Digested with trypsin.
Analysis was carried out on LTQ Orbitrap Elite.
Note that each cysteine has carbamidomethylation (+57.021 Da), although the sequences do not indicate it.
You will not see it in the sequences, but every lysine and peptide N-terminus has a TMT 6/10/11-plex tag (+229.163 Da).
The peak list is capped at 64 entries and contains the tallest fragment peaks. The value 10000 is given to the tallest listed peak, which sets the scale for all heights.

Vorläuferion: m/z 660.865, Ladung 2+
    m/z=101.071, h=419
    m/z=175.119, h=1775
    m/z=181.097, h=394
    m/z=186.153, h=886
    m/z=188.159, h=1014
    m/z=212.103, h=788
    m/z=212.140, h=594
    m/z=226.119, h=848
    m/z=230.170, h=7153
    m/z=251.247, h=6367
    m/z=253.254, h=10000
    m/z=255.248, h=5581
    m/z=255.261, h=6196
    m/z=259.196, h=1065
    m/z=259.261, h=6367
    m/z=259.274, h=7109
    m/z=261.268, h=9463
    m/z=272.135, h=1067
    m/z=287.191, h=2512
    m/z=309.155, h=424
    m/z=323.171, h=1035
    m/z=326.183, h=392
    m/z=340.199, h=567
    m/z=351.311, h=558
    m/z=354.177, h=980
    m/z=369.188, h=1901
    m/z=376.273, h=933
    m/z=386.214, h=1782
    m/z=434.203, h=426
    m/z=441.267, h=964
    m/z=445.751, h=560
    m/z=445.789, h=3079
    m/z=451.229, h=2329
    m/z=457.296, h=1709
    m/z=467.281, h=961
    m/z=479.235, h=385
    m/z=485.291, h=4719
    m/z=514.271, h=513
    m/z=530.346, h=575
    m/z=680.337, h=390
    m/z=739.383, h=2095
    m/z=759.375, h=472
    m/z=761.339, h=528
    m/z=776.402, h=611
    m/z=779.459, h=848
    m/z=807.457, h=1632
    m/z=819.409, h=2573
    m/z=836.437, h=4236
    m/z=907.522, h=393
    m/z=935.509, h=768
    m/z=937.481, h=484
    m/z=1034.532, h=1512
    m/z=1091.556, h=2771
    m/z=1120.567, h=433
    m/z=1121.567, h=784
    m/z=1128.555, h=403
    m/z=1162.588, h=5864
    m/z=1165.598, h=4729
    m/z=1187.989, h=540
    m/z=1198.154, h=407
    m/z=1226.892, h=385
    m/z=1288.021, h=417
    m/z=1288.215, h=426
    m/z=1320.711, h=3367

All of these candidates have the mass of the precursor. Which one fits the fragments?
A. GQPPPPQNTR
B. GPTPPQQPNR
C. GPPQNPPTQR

The answer is GPTPPQQPNR, option B.

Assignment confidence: high, 99%
Fragment ions: y1 at 175.119, y3 at 386.214, y4 at 514.271, y6 at 739.383, y7 at 836.437, y8 at 937.481, y9 at 1034.532, b1 at 287.191, b3 at 485.291, b6 at 807.457, b7 at 935.509, y2-NH3 at 272.135, y3-NH3 at 369.188, y7-NH3 at 819.409, b3-H2O at 467.281, a1 at 259.196, a3 at 457.296, a6 at 779.459, a7 at 907.522, parent at 1320.711, int(PPQ) at 323.171, int(PQQ) at 354.177, int(PPQQ) at 451.229, imm(Q) at 101.071, tag ion at 230.170